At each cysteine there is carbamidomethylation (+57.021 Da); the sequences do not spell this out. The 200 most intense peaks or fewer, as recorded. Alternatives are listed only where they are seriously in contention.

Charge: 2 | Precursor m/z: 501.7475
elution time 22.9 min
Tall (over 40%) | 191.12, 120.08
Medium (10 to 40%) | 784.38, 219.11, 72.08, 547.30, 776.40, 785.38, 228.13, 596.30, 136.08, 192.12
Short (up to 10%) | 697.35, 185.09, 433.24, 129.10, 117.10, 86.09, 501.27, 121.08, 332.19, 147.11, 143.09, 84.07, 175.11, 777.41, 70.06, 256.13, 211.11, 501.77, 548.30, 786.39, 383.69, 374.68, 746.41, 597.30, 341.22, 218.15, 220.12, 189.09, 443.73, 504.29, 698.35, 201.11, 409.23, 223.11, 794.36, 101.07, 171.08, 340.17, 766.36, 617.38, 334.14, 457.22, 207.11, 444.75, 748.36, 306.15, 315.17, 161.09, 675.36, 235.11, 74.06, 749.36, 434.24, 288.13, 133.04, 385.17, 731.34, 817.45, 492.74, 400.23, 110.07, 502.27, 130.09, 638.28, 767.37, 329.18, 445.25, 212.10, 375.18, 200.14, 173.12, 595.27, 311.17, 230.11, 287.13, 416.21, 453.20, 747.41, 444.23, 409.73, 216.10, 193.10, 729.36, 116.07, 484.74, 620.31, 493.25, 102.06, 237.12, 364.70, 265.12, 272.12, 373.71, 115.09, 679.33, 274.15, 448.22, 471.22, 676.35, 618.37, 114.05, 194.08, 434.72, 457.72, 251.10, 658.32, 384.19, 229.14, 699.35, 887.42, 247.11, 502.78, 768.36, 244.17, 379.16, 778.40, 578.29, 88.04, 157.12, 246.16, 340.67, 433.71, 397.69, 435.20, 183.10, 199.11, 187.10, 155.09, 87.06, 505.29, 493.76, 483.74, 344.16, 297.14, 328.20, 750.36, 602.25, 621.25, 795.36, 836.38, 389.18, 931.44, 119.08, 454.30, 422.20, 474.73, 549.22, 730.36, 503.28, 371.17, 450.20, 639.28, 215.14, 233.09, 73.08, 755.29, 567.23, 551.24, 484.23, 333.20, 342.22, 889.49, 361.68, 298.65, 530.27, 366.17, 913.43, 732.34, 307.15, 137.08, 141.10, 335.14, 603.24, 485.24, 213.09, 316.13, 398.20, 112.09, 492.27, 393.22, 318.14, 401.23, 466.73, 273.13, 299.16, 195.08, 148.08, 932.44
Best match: AFSTYTNAK
Conf.: very strong
Next best: none in contention
Mods: none
Elemental formula: C45H67N11O15
Calculated mass: 1001.4818 Da
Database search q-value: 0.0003
Order taken from the database: A8-K9
Annotation: 74.06 [imm(T)], 87.06 [imm(N)], 120.08 [imm(F)], 121.08 [imm(F) M+1], 130.09 [y1-NH3], 136.08 [imm(Y)], 137.08 [imm(Y) M+1], 161.09 [int(ST-CO)], 189.09 [int(ST)], 191.12 [a2], 192.12 [a2 M+1], 200.14 [y2-H2O], 207.11 [int(FS-CO)], 216.10 [int(TN)], 218.15 [y2], 219.11 [b2], 220.12 [b2 M+1], 235.11 [int(FS)], 237.12 [int(TY-CO)], 247.11 [int(TY-H2O)], 265.12 [int(TY)], 287.13 [int(TNA)], 288.13 [b3-H2O], 298.65 [y5²⁺], 306.15 [b3], 307.15 [b3 M+1], 315.17 [y3-NH3], 332.19 [y3], 333.20 [y3 M+1], 340.17 [y6-H2O²⁺], 340.67 [y6-H2O²⁺ M+1], 379.16 [int(YTN)], 383.69 [y7-H2O²⁺], 384.19 [y7-H2O²⁺ M+1], 389.18 [b4-H2O], 416.21 [y4-NH3], 433.24 [y4], 434.24 [y4 M+1], 450.20 [int(YTNA)], 457.22 [y8-H2O²⁺], 457.72 [y8-H2O²⁺ M+1], 492.74 [precursor-H2O²⁺], 578.29 [y5-H2O], 596.30 [y5], 597.30 [y5 M+1], 679.33 [y6-H2O], 697.35 [y6], 698.35 [y6 M+1], 784.38 [y7], 785.38 [y7 M+1], 786.39 [y7 M+2], 931.44 [y8]

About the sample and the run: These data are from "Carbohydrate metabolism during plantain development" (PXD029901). Sample from Musa AAB Group. Experimental condition: material: fruit pulp; extract: phenol extraction, ammonium acetate precipitation, tryptic digest. Peptides were produced with trypsin as the protease. MS used: Q Exactive.